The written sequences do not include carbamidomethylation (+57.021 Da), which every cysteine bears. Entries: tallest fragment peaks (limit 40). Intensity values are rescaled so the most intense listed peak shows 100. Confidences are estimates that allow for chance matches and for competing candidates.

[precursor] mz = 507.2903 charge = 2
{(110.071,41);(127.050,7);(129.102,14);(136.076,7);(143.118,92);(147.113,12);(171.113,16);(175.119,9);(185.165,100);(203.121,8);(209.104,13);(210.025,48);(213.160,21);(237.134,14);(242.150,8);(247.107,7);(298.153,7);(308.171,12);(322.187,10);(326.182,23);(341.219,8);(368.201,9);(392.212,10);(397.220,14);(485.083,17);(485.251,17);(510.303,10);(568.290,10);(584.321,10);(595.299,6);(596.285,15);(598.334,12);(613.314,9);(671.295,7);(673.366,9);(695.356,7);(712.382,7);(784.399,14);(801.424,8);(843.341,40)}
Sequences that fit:
1) VIQYLAHVA 0.99
Chemical formula: C48H76N12O12; Error: -4.5 ppm; Explained intensity: 44%; Bonds covered: 5 of 8; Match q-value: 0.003; Residues whose order the peaks leave open: V1-I2, H7-A9
Marked peaks: 185.165 a2 | 110.071 imm H | 326.182 y3 | 213.160 b2 | 485.251 YLAH internal | 171.113 y2-18 | 397.220 y4 | 784.399 y7-17 | 308.171 y3-18 | 322.187 LAH internal | 510.303 y5 | 673.366 y6 | 801.424 y7 | 341.219 b3 | 136.076 imm Y

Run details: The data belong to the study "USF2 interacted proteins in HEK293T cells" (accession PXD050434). This sample is of Homo sapiens origin. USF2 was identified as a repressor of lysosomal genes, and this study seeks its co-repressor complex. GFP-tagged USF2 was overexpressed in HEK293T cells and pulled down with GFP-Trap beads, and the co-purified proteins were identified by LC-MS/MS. Recorded for this sample: strain: HEK293T; material: cells; genotype: overexpression of GFP-USF2; treatment: GFP-Trap pull-down (bait GFP-USF2); extract: GFP-Trap eluate. Cleavage enzyme: trypsin. Instrument used: Orbitrap Exploris 240. Fragmentation used: HCD.